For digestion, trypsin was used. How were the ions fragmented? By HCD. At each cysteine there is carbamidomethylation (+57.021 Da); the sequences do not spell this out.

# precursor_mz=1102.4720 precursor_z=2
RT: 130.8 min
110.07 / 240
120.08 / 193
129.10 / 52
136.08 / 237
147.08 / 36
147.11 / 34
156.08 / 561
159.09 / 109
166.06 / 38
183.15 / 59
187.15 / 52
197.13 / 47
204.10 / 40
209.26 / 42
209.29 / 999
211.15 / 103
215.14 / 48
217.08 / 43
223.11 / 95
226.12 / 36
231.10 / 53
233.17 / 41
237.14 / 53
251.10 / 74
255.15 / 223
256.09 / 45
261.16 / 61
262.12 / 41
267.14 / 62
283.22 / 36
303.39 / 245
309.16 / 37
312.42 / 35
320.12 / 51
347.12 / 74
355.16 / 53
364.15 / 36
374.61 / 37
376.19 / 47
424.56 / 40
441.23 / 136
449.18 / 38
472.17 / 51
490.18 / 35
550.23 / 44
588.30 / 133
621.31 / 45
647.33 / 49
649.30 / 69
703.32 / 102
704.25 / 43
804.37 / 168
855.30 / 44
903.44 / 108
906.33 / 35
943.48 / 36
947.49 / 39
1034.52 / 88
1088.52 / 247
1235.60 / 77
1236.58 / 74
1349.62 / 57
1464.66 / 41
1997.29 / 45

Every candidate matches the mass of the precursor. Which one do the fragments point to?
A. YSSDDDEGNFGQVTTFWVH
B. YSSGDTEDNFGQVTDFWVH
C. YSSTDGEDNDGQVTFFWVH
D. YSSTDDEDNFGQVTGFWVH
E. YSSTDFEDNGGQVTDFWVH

Answer: B
Matching b and y ions: 5 for A, 12 for B, 9 for C, 5 for D and 9 for E.

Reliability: high
Annotation:
  156.08 y1
  255.15 y2
  441.23 y3
  588.30 y4
  703.32 y5
  804.37 y6
  903.44 y7
  1088.52 y9
  1235.60 y10
  1464.66 y12
  251.10 b2
  855.30 b8
  237.14 y2-H2O
  320.12 b3-H2O
  223.11 a2
  217.08 int. DT
  231.10 int. TE
  262.12 int. NF
  347.12 int. SSGD
  364.15 int. TDF
  449.18 int. DFW
  550.23 int. TDFW
  110.07 immonium H
  120.08 immonium F
  136.08 immonium Y
  159.09 immonium W